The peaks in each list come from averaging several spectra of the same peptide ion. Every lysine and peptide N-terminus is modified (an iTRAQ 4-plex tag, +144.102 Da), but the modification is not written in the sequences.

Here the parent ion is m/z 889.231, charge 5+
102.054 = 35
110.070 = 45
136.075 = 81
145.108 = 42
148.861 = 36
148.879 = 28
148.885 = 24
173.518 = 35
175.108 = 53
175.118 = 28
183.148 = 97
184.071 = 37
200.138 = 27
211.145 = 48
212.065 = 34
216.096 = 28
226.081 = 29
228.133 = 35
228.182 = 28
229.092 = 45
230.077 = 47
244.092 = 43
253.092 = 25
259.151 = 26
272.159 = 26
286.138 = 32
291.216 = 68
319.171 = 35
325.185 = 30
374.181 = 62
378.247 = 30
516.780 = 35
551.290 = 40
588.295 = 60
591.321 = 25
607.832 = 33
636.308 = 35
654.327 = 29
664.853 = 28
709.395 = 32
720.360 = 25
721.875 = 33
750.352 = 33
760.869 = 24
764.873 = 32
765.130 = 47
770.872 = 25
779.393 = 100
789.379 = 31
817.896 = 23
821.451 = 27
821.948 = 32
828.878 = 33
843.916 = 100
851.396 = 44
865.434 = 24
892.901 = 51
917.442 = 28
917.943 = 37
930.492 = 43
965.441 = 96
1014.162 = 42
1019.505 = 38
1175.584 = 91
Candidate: NDS(ph)IAKDSLNNDEFVENNLEKHDIPLNTNNEFAR
Chance of being right: 0.50
Also possible: NDSIAKDS(ph)LNNDEFVENNLEKHDIPLNTNNEFAR (0.40)
Localization is not certain.
Peak labels under the best match: imm E = 102.054, imm H = 110.070, tag ion = 145.108, y1 = 175.118, b1 = 259.151, int. PLN = 325.185, b2 = 374.181, b8-98^2+ = 551.290, y10^2+ = 588.295, b9-98^2+ = 607.832, y5 = 636.308, int. EKHD = 654.327, b10-98^2+ = 664.853, b11-98^2+ = 721.875, y6 = 750.352, b11^2+ = 770.872, b12-98^2+ = 779.393, b13-98^2+ = 843.916, y7 = 851.396, b13^2+ = 892.901, b14-98^2+ = 917.442, b14-98^2+ iso1 = 917.943, y8 = 965.441, y16-17^2+ = 1019.505, y10 = 1175.584

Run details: Organism: Plasmodium falciparum. The fragments were produced by HCD.